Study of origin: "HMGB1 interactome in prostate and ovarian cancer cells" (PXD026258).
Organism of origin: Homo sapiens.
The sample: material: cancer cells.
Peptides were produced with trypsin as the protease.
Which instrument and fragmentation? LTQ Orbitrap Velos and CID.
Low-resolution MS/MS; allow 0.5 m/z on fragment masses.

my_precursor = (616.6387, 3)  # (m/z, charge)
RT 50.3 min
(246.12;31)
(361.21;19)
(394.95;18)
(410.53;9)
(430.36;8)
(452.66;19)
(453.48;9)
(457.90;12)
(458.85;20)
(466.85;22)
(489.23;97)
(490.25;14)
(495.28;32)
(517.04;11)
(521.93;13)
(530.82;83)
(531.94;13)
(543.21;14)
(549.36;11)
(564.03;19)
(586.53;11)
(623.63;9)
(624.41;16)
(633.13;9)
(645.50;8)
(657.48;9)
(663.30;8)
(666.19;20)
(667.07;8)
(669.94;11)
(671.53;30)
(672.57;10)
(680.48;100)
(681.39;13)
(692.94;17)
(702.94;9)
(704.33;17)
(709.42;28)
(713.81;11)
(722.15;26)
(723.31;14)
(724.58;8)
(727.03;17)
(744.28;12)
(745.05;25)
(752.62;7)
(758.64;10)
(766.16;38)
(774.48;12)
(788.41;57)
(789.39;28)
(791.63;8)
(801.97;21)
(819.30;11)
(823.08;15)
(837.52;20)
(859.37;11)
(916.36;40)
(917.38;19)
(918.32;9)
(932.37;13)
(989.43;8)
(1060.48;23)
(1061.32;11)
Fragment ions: 246.12 (y2), 361.21 (y3), 430.36 (y7++), 457.90 (b8-H2O++), 458.85 (y8++), 466.85 (b8++), 489.23 (y4), 490.25 (y4 isotope), 495.28 (b9++), 530.82 (b10++), 564.03 (y10++), 680.48 (b12++), 744.28 (b13++), 788.41 (y6), 789.39 (y6 isotope), 801.97 (b14++), 819.30 (b7), 837.52 (b15++), 859.37 (y7), 916.36 (y8), 917.38 (y8 isotope), 932.37 (b8), 989.43 (b9), 1060.48 (b10), 1061.32 (b10 isotope)
Suggested sequence: YRESADPLGAWLQDAR
Assignment confidence: confident
Modifications: none; Monoisotopic mass: 1846.8962 Da; Matched intensity: 57%; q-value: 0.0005; Protein: Plectin (PLEC, Q15149); Residues: 1349-1364; Taxon: Homo sapiens; Measured neutral mass: 1846.894 Da; Peptide ends: one end was not made by the enzyme; Order not shown by the fragments: Y1-D6, W11-L12